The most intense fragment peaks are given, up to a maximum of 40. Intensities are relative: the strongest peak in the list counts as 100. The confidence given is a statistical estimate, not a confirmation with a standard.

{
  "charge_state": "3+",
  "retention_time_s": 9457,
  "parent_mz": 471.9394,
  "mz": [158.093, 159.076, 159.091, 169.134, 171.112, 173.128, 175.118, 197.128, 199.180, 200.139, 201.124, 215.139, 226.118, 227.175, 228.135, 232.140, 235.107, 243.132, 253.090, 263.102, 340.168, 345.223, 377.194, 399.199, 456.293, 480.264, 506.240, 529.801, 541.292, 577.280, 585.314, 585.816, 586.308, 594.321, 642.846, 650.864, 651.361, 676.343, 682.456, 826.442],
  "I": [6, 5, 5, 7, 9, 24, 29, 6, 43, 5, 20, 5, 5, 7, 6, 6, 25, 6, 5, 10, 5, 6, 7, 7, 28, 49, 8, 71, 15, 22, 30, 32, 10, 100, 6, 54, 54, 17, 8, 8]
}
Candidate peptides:
1. LLEVNRAMIAAGR, probability 0.99
Formula: C60H108N20O17S; Calculated mass: 1412.7922 Da; Mass error: +2.9 ppm; Share of listed intensity explained: 64%; Bond coverage: 6 of 12; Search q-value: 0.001; From protein: TolC family protein (DY940_31685, A0ABD7JUQ7); Species: Pseudomonas aeruginosa; Residues the ladder does not order: N5-A11
What each peak is:
* 175.12 = y_1
* 232.14 = y_2
* 480.26 = y_9^2
* 529.80 = y_10^2
* 594.32 = y_11^2
* 650.86 = y_12^2
* 227.18 = b_2
* 158.09 = y_1-17
* 585.31 = y_11-18^2
* 585.82 = y_11-17^2
* 199.18 = a_2
* 215.14 = int LE-28
* 243.13 = int LE
* 651.36 = y_12^2+i
Probable second peptide in the scan: QLDIAPVVAEAMR, 3+, precursor 471.59. Ions: y_3 377.19, y_4 506.24, y_5 577.28, y_6 676.34

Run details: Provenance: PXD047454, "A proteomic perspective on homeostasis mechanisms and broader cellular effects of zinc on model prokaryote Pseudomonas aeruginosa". Organism(s): Pseudomonas aeruginosa PAO1. Recorded for this sample: material: cells; medium: M9 minimal medium; time: 16 h (mid-log phase). Enzymatic digestion was performed using trypsin. The spectra were recorded on Q Exactive.